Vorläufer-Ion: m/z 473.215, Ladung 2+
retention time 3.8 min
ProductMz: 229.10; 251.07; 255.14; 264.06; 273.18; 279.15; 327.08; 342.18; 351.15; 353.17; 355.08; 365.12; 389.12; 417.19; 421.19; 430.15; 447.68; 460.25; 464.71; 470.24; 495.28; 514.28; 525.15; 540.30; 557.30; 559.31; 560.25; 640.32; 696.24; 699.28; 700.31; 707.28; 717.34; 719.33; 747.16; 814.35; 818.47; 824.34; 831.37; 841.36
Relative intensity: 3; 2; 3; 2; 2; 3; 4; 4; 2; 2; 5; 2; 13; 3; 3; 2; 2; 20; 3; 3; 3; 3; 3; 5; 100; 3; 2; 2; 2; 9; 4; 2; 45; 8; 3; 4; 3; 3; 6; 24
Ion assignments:
460.25 y4+
557.30 y5+
279.15 y5++
717.34 y6+
831.37 y7+
389.12 b3+
255.14 y2-NH3+
342.18 y3-NH3+
700.31 y6-NH3+
814.35 y7-NH3+
Best hit: NNC(cam)PTSPR
Estimated confidence: firm, 99%
Also possible: nothing close
Chemical formula: C36H60N14O14S
Theoretical neutral mass: 944.4134 Da
Share of listed intensity explained: 63%
Cleavages seen: 4 of 7
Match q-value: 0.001
From protein: Large ribosomal subunit protein uL22 (rplV, A5FMZ5)
Position in protein: 25-32
Peptide ends: one end was not made by the enzyme

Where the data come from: The sample derives from Flavobacterium johnsoniae. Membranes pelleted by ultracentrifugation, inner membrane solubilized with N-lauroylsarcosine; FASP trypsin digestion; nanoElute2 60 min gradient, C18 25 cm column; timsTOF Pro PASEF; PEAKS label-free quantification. The digestion used trypsin. Instrument | timsTOF Pro.